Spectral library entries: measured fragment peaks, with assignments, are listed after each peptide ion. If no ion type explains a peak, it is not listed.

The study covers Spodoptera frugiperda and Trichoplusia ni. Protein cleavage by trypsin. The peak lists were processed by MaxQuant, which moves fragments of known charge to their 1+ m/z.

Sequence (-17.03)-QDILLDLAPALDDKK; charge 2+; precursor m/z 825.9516
129.102[43] <y1-H2O>
130.086[16] <y1-NH3>
147.113[29] <y1>
169.097[12] <int AP>
199.181[16] <int IL-CO>
227.175[12] <int IL>
229.118[9] <int DI>
275.208[19] <y2>
312.155[23] <a3>
340.150[32] <b3>
342.202[40] <int DIL>
390.236[12] <y3>
397.208[15] <int DLAP>
425.240[43] <a4>
453.234[79] <b4>
505.265[11] <y4>
512.235[30] <int PALDD>
566.317[20] <b5>
618.350[10] <y5>
640.332[22] <int PALDDK>
681.344[15] <b6>
777.394[10] <b7-NH3>
786.434[100] <y7>
857.475[38] <y8>
970.557[27] <y9>
1085.584[44] <y10>
1198.671[19] <y11>
Probability: 0.99

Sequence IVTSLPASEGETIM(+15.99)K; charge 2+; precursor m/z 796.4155
129.103[24] <y1-H2O>
130.086[13] <y1-NH3>
147.113[22] <y1>
169.097[12] <int PA>
185.165[71] <a2>
201.123[26] <int VT>
213.160[78] <b2>
215.139[19] <int TI>
284.161[40] <int TSL-H2O>
294.148[21] <y2>
296.197[21] <b3-H2O>
302.172[14] <int TSL>
314.207[19] <b3>
383.230[46] <b4-H2O>
401.242[13] <b4>
508.279[14] <y4>
571.234[14] <int PASEGE>
694.347[12] <y6>
846.423[11] <y8-CH4SO>
910.419[15] <y8>
1014.511[100] <y10-CH4SO>
1078.509[97] <y10>
Probability: 0.99

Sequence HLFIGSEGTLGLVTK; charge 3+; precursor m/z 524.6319
110.072[62] <imm. H>
120.081[100] <imm. F>
129.102[34] <y1-H2O>
130.086[20] <y1-NH3>
147.113[31] <y1>
173.129[12] <int VT-CO>
197.128[12] <int TL-H2O>
201.124[11] <int VT>
215.139[14] <int TL>
223.155[22] <a2>
248.161[30] <y2>
251.150[45] <b2>
347.229[11] <y3>
380.208[24] <b3-H2O>
398.218[24] <b3>
511.304[10] <b4>
517.335[36] <y5>
568.324[14] <b5>
630.423[13] <y6>
637.348[14] <b6-H2O>
766.391[11] <b7-H2O>
Probability: 0.99